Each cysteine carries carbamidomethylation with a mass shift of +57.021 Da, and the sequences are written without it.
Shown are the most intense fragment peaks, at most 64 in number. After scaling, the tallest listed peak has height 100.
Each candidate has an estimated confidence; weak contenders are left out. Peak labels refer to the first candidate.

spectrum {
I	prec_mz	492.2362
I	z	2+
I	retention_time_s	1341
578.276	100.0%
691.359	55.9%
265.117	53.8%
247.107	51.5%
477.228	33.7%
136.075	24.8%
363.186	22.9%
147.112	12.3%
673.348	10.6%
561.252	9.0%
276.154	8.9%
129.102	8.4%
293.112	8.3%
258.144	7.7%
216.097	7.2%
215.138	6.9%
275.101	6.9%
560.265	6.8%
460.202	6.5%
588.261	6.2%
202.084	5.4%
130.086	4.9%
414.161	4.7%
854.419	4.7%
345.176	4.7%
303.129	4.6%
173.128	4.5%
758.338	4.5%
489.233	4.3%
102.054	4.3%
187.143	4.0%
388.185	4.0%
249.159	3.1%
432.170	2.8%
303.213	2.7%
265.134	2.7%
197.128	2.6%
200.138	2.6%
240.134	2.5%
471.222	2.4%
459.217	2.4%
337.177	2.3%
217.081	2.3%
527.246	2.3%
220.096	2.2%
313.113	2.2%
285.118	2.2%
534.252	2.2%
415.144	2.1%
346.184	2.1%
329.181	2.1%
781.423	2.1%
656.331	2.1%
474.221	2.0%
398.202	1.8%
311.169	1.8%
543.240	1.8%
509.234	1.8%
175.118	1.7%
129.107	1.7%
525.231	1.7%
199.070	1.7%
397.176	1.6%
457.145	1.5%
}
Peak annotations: [(147.11, "y_1+"), (276.15, "y_2+"), (363.19, "y_3+"), (477.23, "y_4+"), (578.28, "y_5+"), (691.36, "y_6+"), (346.18, "y_6++"), (854.42, "y_7+"), (293.11, "b_2+"), (129.10, "y_1-H2O+"), (130.09, "y_1-NH3+"), (258.14, "y_2-H2O+"), (345.18, "y_3-H2O+"), (459.22, "y_4-H2O+"), (460.20, "y_4-NH3+"), (560.27, "y_5-H2O+"), (561.25, "y_5-NH3+"), (673.35, "y_6-H2O+"), (337.18, "y_6-H2O++"), (275.10, "b_2-H2O+"), (388.19, "b_3-H2O+"), (489.23, "b_4-H2O+"), (102.05, "a_1+"), (265.12, "a_2+"), (187.14, "LT-CO internal"), (197.13, "LT-H2O internal"), (199.07, "SE-H2O internal"), (215.14, "LT internal"), (216.10, "TN internal"), (217.08, "SE internal"), (285.12, "TNS-H2O internal"), (303.13, "TNS internal"), (311.17, "LTN-H2O internal"), (329.18, "LTN internal"), (432.17, "TNSE internal"), (136.08, "imm. Y")]
Best hit: EYLTNSEK (0.99)
Mods: none
Chemical formula: C42H66N10O17
Monoisotopic mass: 982.4607 Da
Error: -2.9 ppm
Share of listed intensity explained: 78%
Bonds covered: 7 of 7
Taxon: Flavobacterium johnsoniae
Order not fixed by the main ion series: none

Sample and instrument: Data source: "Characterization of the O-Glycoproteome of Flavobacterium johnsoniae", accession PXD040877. Sampled organism(s): Flavobacterium johnsoniae UW101. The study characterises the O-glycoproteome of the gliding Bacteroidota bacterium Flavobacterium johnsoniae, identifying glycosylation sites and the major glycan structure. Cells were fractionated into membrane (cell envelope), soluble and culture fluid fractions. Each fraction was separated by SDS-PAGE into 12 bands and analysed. The proteins were cleaved with trypsin. Data acquired on Orbitrap Fusion Lumos.